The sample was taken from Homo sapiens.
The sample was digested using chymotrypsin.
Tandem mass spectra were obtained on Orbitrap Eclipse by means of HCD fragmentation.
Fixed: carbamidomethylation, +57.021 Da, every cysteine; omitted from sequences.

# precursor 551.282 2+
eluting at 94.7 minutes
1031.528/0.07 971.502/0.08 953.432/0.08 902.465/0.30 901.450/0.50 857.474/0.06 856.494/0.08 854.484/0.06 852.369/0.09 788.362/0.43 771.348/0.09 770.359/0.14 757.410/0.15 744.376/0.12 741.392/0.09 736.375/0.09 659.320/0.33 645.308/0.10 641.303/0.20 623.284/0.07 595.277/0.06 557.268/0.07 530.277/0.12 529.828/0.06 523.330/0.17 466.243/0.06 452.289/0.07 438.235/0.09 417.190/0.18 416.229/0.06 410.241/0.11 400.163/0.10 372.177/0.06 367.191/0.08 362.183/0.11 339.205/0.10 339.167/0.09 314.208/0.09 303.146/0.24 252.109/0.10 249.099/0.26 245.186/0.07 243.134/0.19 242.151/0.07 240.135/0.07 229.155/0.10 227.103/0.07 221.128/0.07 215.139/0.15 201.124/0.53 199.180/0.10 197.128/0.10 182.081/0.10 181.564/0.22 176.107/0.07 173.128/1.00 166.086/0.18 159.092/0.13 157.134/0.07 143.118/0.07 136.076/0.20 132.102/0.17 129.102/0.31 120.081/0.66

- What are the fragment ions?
  * 166.086 = y1 +F
* 303.146 = y2 +H
* 417.190 = y3 +N
* 530.277 = y4 +I
* 659.320 = y5 +E
* 788.362 = y6 +E
* 901.450 = y7 +L
* 201.124 = b2 +SL
* 314.208 = b3 +L
* 400.163 = y3-NH3
* 641.303 = y5-H2O
* 770.359 = y6-H2O
* 173.128 = a2
* 215.139 = int(LE-CO)
* 243.134 = int(LE)
* 252.109 = int(NH)
* 372.177 = int(LEE)
* 120.081 = Imm-F

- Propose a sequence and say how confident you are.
  SLLEEINHF [99%]

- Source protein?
  Serine-protein kinase ATM (ATM, Q13315), residues 1589 to 1597.

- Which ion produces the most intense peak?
  The ion a2 gives the peak at m/z 173.128; it corresponds to the first 2 residues (SL), charge 1+, minus CO.